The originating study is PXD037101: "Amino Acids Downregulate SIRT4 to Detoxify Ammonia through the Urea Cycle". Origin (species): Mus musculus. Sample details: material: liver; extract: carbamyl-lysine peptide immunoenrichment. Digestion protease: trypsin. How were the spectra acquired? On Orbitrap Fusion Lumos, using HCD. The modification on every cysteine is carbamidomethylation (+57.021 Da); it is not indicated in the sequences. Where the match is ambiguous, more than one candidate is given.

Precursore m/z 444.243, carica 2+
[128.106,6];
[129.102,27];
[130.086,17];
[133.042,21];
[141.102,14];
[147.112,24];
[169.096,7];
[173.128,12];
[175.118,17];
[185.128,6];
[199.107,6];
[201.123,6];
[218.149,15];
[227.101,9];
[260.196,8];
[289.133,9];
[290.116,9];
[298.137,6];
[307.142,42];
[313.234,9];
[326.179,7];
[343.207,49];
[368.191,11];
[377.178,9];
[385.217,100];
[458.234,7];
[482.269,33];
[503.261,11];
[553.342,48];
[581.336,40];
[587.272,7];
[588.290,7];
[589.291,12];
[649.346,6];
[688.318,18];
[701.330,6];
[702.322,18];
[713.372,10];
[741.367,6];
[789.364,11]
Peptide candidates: {"RIDPVCK": "confident"}
Mods: only the fixed ones
Bonds covered: 4 of 6
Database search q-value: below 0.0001
Protein match: Acetyl-CoA carboxylase 2 (Acacb, E9Q4Z2)
Taxon: Mus musculus
Measured neutral mass: 886.471 Da
Ion assignments: {"129.10": "y1-H2O+", "130.09": "y1-NH3+", "133.04": "immonium C(cam)", "147.11": "y1+", "289.13": "y2-H2O+", "290.12": "y2-NH3+", "307.14": "y2+", "368.19": "b3-NH3+", "385.22": "b3+", "482.27": "b4+", "503.26": "y4+", "553.34": "a5+", "581.34": "b5+", "713.37": "a6+", "741.37": "b6+"}
Looks chimeric with: VTTEDPAR, charge 2, m/z 444.72; its peaks: y1+ 175.12, b2+ 201.12, y3+ 343.21, y4+ 458.23, y5+ 587.27, y6+ 688.32, y7+ 789.36